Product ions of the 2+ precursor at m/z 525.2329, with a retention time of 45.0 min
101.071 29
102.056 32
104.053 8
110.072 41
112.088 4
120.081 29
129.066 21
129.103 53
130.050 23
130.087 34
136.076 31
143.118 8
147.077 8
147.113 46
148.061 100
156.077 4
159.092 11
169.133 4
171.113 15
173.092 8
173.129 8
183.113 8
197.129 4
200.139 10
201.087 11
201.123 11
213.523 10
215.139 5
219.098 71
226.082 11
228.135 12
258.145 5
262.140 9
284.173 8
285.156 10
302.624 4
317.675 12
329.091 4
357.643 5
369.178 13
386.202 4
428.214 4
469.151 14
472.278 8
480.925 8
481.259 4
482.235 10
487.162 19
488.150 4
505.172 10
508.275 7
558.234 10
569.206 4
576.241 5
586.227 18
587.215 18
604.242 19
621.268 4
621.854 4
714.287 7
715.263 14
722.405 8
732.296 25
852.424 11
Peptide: ENCTGVQVAE (0.99)
Modified residues: none | Molecular formula: C41H68N12O18S | Calculated monoisotopic mass: 1048.4495 Da | Mass error: +1.6 ppm | Bond coverage: 5 of 9 | From protein: Sodium channel regulatory subunit beta-1 (Scn1b, P97952) | Neutral mass: 1048.451 Da | Order taken from the database: E1-G5
Peak identities:
101.071  Q immonium
102.056  a1
130.050  y1-H2O
148.061  y1
201.087  y2-H2O
219.098  y2
226.082  b2-H2O
258.145  internal-TGV
285.156  internal-GVQ
329.091  b3-H2O
386.202  internal-TGVQ
428.214  y4-H2O
487.162  b5-H2O
488.150  b5-NH3
505.172  b5
576.241  a6
586.227  b6-H2O
587.215  b6-NH3
604.242  b6
714.287  b7-H2O
732.296  b7

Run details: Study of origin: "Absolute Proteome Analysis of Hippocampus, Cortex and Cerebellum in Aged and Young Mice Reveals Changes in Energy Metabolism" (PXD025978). Species of origin: Mus musculus. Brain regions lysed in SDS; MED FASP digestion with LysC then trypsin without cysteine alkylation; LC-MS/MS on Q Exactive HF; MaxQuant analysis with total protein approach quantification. Sample conditions: strain: C57BL/10J; extract: SDS lysate, MED FASP LysC and trypsin digest. Digested with trypsin. The measurements used Q Exactive HF as the mass spectrometer and HCD for fragmentation.